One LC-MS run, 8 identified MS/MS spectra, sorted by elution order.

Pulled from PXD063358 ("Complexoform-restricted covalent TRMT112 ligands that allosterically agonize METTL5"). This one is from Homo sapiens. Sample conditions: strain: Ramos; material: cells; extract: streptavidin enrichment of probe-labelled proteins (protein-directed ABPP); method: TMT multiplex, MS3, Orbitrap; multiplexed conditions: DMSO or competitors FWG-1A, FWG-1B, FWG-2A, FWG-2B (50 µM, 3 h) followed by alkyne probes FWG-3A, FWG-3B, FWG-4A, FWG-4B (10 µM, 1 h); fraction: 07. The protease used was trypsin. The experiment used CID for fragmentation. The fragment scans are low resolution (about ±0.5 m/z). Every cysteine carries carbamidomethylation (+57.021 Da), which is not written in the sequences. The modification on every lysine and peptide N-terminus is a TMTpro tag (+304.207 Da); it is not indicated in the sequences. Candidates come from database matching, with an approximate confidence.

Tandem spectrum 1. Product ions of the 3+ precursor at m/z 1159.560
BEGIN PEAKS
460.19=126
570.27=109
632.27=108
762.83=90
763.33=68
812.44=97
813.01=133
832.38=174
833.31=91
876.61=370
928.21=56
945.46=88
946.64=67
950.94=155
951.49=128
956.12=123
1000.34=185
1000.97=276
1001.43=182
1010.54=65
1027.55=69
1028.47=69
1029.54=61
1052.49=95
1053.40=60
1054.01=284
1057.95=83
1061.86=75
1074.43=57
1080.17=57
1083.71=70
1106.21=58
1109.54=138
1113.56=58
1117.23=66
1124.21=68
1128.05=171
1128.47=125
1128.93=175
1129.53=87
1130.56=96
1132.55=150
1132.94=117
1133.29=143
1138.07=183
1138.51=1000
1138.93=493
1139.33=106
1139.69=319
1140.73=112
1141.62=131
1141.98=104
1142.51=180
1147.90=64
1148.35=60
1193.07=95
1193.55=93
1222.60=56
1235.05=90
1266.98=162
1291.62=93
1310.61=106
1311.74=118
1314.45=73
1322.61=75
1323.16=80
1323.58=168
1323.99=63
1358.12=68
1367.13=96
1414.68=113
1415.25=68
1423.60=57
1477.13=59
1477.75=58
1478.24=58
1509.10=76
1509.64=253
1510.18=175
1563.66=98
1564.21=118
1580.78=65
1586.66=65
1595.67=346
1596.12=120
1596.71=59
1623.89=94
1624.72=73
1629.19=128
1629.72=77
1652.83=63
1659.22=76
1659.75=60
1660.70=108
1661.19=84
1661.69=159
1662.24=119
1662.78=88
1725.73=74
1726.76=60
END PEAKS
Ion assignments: 460.19: y4 | 632.27: y6 +GD | 832.38: y8 +SL | 945.46: y9 +I | 1725.73: y15 | 1010.54: b3 +SWK | 570.27: b4++ +E | 762.83: b7++ +PCQ | 1623.89: b8 +V | 812.44: b8++ | 876.61: b9++ +Q | 1000.34: b11++ +SC | 1128.93: b13++ +QE | 1193.07: b14++ +E | 1266.98: b15++ +M(ox) | 1323.58: b16++ +I | 1367.13: b17++ +S | 1509.64: b20++ +LGD | 1595.67: b22++ +GD | 1074.43: y10-H2O | 833.31: y8 isotope | 946.64: y9 isotope | 1624.72: b8 isotope | 1726.76: y15 isotope
Interpretation: SWKEPCQVQSCQEEM(ox)ISLGDGDIR
Estimated confidence: near certain
Mods: oxidation on M15
Backbone bonds with an ion: 14 of 23
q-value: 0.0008
Taxon: Homo sapiens
Precursor neutral mass: 3475.658 Da
Stretches of unproven order: S1-K3, P5-Q7, S10-C11, Q12-E13, G19-D20, G21-D22, I23-R24

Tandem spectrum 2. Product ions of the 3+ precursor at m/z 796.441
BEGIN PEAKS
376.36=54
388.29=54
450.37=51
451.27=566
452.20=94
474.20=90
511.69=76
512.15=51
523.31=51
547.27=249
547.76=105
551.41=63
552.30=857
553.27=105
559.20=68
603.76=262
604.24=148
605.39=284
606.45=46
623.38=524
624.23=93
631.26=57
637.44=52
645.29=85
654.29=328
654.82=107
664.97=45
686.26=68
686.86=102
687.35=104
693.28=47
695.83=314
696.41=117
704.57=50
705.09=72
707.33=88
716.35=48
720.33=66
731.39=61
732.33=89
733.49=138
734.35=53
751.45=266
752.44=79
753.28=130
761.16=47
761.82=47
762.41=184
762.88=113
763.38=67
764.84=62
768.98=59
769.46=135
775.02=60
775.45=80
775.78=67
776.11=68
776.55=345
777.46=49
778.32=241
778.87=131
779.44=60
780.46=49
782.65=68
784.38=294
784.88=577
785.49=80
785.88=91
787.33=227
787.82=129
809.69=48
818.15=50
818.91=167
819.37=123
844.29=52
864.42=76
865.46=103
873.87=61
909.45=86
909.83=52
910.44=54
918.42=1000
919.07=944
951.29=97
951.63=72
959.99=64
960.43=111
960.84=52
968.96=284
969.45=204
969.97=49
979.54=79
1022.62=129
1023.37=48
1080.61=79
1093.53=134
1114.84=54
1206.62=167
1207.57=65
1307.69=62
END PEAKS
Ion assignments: 451.27: y1 +K | 552.30: y2 +T | 623.38: y3 +A | 751.45: y4 +Q | 864.42: y5 +L | 979.54: y6 +D | 1080.61: y7 +T | 762.41: b5 | 909.45: b6 +M(ox) | 1022.62: b7 +I | 1093.53: b8 +A | 547.76: b8++ | 1206.62: b9 +L | 603.76: b9++ | 1307.69: b10 +T | 654.29: b10++ | 762.88: b12++ +TD | 818.91: b13++ +L | 918.42: b15++ +QA | 605.39: y3-H2O | 645.29: b10-H2O++ | 695.83: b11-H2O++ | 968.96: b16++ or y15-H2O++ | 452.20: y1 isotope | 553.27: y2 isotope | 624.23: y3 isotope | 752.44: y4 isotope | 1207.57: b9 isotope
Interpretation: AGNQSM(ox)IALTTDLQATK
Estimated confidence: near certain
Mods: oxidation on M6
Backbone bonds with an ion: 12 of 16
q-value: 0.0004
Taxon: Homo sapiens
Precursor neutral mass: 2386.301 Da
Stretches of unproven order: A1-S5

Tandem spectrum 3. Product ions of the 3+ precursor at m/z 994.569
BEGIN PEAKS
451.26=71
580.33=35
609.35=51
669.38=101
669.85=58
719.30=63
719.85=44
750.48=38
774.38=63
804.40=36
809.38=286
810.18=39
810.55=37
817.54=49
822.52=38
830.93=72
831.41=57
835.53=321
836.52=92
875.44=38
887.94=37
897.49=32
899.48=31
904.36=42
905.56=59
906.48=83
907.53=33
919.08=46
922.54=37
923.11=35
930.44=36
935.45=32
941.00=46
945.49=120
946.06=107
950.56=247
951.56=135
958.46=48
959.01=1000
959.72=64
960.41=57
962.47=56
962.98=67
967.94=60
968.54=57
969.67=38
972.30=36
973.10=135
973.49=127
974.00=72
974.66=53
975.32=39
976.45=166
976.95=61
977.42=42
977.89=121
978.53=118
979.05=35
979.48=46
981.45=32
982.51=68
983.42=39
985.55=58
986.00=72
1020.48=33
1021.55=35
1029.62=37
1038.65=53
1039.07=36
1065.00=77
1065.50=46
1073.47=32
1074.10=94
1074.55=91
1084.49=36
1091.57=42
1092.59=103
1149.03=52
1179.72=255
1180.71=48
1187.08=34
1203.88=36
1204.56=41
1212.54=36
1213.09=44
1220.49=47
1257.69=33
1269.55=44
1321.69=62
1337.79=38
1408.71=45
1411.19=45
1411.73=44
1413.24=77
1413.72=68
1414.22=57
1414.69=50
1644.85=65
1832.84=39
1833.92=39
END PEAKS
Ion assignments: 451.26: y1 +K | 609.35: y3 +GT | 835.53: y5 +PE | 906.48: y6 +A | 1092.59: y8 +VS | 1321.69: y11 +GGD | 1644.85: y14 +PLL | 804.40: b4 | 905.56: b5 +T | 1337.79: b6 +K | 669.38: b6++ | 945.49: b12++ | 1038.65: b14++ +VS | 1074.10: b15++ +A | 976.45: y7-NH3 | 836.52: y5 isotope | 907.53: y6 isotope
Interpretation: QIEETKPLLGGDVSAPEGTK
Estimated confidence: near certain
Mods: only the fixed ones
Backbone bonds with an ion: 9 of 19
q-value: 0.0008
Taxon: Homo sapiens
Precursor neutral mass: 2980.685 Da
Stretches of unproven order: Q1-E4, P7-L9, G10-D12, V13-S14, P16-E17, G18-T19

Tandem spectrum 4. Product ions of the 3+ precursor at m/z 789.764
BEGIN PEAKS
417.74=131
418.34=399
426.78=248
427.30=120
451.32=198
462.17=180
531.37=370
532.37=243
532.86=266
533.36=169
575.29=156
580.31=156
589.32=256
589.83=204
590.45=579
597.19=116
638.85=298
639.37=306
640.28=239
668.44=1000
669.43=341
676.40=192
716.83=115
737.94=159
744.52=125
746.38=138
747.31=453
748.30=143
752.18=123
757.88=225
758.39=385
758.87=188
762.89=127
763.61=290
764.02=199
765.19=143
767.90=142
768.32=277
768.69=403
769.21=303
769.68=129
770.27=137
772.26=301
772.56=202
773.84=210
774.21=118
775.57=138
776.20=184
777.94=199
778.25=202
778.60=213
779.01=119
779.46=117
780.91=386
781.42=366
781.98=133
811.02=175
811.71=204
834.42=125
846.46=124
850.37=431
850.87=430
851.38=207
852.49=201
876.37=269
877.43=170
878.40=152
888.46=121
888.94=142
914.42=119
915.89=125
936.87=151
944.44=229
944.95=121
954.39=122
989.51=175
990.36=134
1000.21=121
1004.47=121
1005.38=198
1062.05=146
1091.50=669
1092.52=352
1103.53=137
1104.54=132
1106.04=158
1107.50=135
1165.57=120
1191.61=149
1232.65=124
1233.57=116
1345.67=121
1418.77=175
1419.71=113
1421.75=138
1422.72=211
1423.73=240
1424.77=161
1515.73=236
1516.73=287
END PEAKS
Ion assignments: 462.17: y4 | 575.29: y5 +L | 676.40: y6 +T | 747.31: y7 +A | 876.37: y8 +E | 1004.47: y9 +Q | 1091.50: y10 +S | 1418.77: y13 +DLV | 1515.73: y14 +P | 758.39: y14++ | 850.37: y16++ +PS | 418.34: b1 +L | 531.37: b2 +L | 668.44: b3 +H | 426.78: b5++ +PS | 532.86: b7++ +PD | 589.32: b8++ +L | 639.37: b9++ +V | 746.38: b11++ +SQ | 811.02: b12++ +E | 846.46: b13++ +A | 1062.05: b17++ | 669.43: b3 isotope | 748.30: y7 isotope | 877.43: y8 isotope | 1092.52: y10 isotope | 1419.71: y13 isotope
Interpretation: LLHPSPDLVSQEATLSEAR
Estimated confidence: near certain
Mods: only the fixed ones
Backbone bonds with an ion: 15 of 18
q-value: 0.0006
Taxon: Homo sapiens
Precursor neutral mass: 2366.270 Da
Stretches of unproven order: P4-S5, S16-E17, A18-R19

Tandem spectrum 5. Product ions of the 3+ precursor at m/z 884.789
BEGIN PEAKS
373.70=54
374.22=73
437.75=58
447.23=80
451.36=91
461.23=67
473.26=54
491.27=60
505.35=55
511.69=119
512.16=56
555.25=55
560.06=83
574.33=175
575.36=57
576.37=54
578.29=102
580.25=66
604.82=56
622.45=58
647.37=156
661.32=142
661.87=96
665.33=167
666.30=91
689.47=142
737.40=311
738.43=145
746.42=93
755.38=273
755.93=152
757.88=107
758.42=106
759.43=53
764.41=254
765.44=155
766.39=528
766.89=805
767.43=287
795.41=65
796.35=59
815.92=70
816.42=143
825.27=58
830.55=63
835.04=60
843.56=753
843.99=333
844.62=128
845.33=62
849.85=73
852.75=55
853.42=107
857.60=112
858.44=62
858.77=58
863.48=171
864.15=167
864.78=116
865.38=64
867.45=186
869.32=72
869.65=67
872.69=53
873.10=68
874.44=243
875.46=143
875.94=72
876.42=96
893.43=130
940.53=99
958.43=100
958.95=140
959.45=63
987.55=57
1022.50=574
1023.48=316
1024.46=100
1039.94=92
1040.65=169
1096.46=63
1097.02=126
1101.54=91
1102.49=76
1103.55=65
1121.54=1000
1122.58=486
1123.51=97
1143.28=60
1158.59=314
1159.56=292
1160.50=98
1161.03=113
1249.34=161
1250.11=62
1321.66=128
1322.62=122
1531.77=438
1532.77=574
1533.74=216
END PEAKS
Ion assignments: 461.23: y4 | 574.33: y5 +L | 737.40: y6 +Y | 874.44: y7 +H | 437.75: y7++ | 987.55: y8 +L | 1101.54: y9 +N | 1158.59: y10 +G | 1321.66: y11 +Y | 661.32: y11++ | 1531.77: y13 +PL | 766.89: y13++ | 816.42: y14++ +V | 578.29: b3 +SGE | 665.33: b4 +S | 764.41: b5 +V | 893.43: b6 +E | 1022.50: b7 +E | 1121.54: b8 +V | 958.95: b15++ | 1039.94: b16++ +Y | 1097.02: b17++ +L | 1161.03: b18++ +Q | 647.37: b4-H2O | 746.42: b5-H2O | 575.36: y5 isotope | 666.30: b4 isotope | 738.43: y6 isotope | 765.44: b5 isotope | 1023.48: b7 isotope | 1122.58: b8 isotope | 1322.62: y11 isotope
Interpretation: SGESVEEVPLYGNLHYLQTGR
Estimated confidence: near certain
Mods: only the fixed ones
Backbone bonds with an ion: 15 of 20
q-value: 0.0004
Taxon: Homo sapiens
Precursor neutral mass: 2651.345 Da
Stretches of unproven order: S1-E3, P9-L10, T19-R21

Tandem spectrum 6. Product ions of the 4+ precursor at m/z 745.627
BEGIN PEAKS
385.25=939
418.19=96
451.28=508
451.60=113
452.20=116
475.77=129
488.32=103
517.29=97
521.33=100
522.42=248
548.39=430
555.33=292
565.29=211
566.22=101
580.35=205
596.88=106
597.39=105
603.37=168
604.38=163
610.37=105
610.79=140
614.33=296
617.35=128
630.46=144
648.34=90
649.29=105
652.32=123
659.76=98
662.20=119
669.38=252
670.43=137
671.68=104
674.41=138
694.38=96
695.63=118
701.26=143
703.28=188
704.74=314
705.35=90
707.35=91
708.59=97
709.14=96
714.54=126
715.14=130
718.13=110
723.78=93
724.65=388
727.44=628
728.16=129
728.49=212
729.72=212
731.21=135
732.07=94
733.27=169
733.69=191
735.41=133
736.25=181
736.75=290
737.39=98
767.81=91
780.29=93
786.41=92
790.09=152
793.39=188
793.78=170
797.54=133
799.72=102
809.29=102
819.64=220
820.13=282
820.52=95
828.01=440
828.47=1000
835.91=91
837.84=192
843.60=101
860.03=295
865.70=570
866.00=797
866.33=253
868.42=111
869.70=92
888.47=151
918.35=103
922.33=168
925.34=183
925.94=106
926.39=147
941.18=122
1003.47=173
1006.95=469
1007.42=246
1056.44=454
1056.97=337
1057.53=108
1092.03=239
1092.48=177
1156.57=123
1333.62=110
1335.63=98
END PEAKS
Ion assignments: 385.25: y3 +PLR | 555.33: y5 +GI | 669.38: y6 +N | 797.54: y7 +Q | 868.42: y8 +A | 735.41: b4 | 925.34: b15++ | 1006.95: b16++ +Y | 1056.44: b17++ +V | 1092.03: b18++ +A | 670.43: y6 isotope
Interpretation: AMIDSGASGNFIDHEYVAQNGIPLR
Estimated confidence: very likely
Mods: only the fixed ones
Backbone bonds with an ion: 8 of 24
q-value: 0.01
Taxon: Homo sapiens
Precursor neutral mass: 2978.479 Da
Stretches of unproven order: A1-D4, S5-E15, G21-I22, P23-R25

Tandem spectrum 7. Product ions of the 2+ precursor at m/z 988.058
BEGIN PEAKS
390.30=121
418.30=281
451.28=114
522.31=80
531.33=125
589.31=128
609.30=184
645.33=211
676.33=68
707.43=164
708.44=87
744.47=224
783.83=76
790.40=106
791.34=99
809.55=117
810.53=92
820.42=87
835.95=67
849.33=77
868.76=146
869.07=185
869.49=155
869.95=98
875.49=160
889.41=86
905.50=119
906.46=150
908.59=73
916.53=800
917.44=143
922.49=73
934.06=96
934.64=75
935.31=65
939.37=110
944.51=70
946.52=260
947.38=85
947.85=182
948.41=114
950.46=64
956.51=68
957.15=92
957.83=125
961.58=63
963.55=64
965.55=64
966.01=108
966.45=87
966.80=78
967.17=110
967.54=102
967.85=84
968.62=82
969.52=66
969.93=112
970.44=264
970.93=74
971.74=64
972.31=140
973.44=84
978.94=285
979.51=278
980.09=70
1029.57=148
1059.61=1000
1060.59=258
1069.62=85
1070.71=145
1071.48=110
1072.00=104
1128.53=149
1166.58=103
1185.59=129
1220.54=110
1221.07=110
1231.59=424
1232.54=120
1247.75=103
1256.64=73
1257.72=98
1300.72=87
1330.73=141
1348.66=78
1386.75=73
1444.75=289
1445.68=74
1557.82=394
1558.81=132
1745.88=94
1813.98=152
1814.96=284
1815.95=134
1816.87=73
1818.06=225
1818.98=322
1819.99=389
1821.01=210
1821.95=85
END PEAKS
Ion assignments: 589.31: y5 | 889.41: y8 +GNE | 946.52: y9 +G | 1059.61: y10 +I | 1231.59: y12 +GD | 1330.73: y13 +V | 1444.75: y14 +N | 1557.82: y15 +L | 418.30: b1 +I | 531.33: b2 +L | 645.33: b3 +N | 744.47: b4 +V | 916.53: b6 +GD | 1029.57: b7 +I | 1257.72: b10 +GGN | 1386.75: b11 +E | 1069.62: b8-NH3 | 390.30: a1 | 978.94: precursor-H2O++ | 917.44: b6 isotope | 947.38: y9 isotope | 1060.59: y10 isotope | 1232.54: y12 isotope | 1445.68: y14 isotope | 1558.81: y15 isotope
Interpretation: ILNVGDIGGNETVTLR
Estimated confidence: near certain
Mods: only the fixed ones
Backbone bonds with an ion: 9 of 15
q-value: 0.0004
Taxon: Homo sapiens
Precursor neutral mass: 1974.101 Da
Stretches of unproven order: G5-D6, G9-N10, T12-R16

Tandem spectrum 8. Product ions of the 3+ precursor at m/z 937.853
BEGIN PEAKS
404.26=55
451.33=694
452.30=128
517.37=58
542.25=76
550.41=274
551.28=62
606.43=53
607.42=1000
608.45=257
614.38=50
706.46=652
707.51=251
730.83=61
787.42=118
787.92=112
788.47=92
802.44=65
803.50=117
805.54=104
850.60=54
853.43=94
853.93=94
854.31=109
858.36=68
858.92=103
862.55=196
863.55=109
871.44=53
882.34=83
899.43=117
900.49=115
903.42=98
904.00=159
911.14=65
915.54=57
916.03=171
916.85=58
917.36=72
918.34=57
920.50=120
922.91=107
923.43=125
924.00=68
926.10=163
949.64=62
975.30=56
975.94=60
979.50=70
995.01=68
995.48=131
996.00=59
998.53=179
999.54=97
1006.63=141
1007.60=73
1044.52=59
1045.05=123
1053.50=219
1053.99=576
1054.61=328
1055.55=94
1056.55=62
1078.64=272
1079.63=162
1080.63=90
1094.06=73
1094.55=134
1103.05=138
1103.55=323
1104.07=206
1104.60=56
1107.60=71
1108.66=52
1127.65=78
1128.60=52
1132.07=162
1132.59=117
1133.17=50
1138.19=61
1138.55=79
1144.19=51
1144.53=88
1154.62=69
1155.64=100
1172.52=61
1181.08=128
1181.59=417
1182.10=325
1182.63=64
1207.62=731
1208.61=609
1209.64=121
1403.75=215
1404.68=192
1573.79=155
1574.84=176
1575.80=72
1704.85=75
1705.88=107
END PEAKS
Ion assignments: 451.33: y1 +K | 550.41: y2 +V | 607.42: y3 +G | 706.46: y4 +V | 805.54: y5 +V | 862.55: y6 +G | 949.64: y7 +S | 1006.63: y8 +G | 1107.60: y9 +T | 404.26: b1 +V | 517.37: b2 +I | 850.60: b5 +M(ox)GE | 979.50: b6 +E | 1078.64: b7 +V | 1207.62: b8 +E | 1403.75: b10 +PV | 730.83: b11++ +G | 1573.79: b12 +L | 787.42: b12++ | 1704.85: b13 +M | 853.43: b13++ | 903.42: b14++ +T | 1053.99: b18++ | 1103.55: b19++ +V | 1132.07: b20++ +G | 1181.59: b21++ +V | 995.01: b17-H2O++ | 1044.52: b18-H2O++ | 1094.06: b19-H2O++ | 452.30: y1 isotope | 551.28: y2 isotope | 608.45: y3 isotope | 707.51: y4 isotope | 863.55: y6 isotope | 1007.60: y8 isotope | 1079.63: b7 isotope | 1108.66: y9 isotope | 1208.61: b8 isotope | 1404.68: b10 isotope | 1574.84: b12 isotope
Interpretation: VIM(ox)GEEVEPVGLMTGSGVVGVK
Estimated confidence: near certain
Mods: oxidation on M3
Backbone bonds with an ion: 18 of 21
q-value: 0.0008
Taxon: Homo sapiens
Precursor neutral mass: 2810.537 Da
Stretches of unproven order: M3-E5, P9-V10